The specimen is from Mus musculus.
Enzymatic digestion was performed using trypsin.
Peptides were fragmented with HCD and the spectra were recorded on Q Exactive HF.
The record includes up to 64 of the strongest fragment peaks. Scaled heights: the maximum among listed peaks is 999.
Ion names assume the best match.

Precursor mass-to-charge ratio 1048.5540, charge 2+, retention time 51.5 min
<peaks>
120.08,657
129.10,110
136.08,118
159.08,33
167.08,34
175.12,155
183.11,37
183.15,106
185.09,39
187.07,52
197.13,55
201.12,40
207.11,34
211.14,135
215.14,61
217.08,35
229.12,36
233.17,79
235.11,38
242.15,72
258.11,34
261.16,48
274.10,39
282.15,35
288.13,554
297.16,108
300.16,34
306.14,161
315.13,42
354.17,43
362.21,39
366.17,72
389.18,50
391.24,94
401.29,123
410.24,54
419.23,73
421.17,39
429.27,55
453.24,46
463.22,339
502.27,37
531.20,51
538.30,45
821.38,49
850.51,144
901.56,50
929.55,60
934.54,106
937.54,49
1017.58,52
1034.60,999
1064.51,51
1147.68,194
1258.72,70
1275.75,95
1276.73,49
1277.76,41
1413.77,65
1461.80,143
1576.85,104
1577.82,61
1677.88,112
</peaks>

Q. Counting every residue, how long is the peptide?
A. Peptide length = 20 residues.

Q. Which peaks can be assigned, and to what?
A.
m/z 429.27: y4
m/z 850.51: y8
m/z 937.54: y9 +S
m/z 1034.60: y10 +P
m/z 1147.68: y11 +L
m/z 1275.75: y12 +Q
m/z 1461.80: y14 +GE
m/z 1576.85: y15 +D
m/z 1677.88: y16 +T
m/z 159.08: b2 +AS
m/z 306.14: b3 +F
m/z 419.23: b4 +I
m/z 821.38: b8
m/z 201.12: y2-H2O
m/z 1017.58: y10-NH3
m/z 1258.72: y12-NH3
m/z 288.13: b3-H2O
m/z 502.27: b5-H2O
m/z 391.24: a4
m/z 167.08: internal PS-H2O
m/z 183.15: internal LP-CO
m/z 185.09: internal PS
m/z 187.07: internal GE
m/z 197.13: internal IT-H2O
m/z 207.11: internal SF-CO
m/z 211.14: internal LP
m/z 215.14: internal IT
m/z 217.08: internal TD
m/z 233.17: internal FI-CO
m/z 235.11: internal SF
m/z 242.15: internal QL
m/z 258.11: internal EQ
m/z 261.16: internal FI
m/z 274.10: internal TDG
m/z 282.15: internal PSP
m/z 315.13: internal GEQ
m/z 362.21: internal FIT
m/z 120.08: Imm-F

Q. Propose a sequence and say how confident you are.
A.
* ASFITDGEQLPSPRPAPLLS (secure)

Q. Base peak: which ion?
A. m/z 1034.60, ion y10, the last 10 residues (PSPRPAPLLS), charge 1+.

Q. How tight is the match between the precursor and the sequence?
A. Expected m/z 1048.5548; deviation -0.7 ppm.

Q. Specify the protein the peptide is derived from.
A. Alpha-methylacyl-CoA racemase (Amacr, O09174), residues 312 to 331.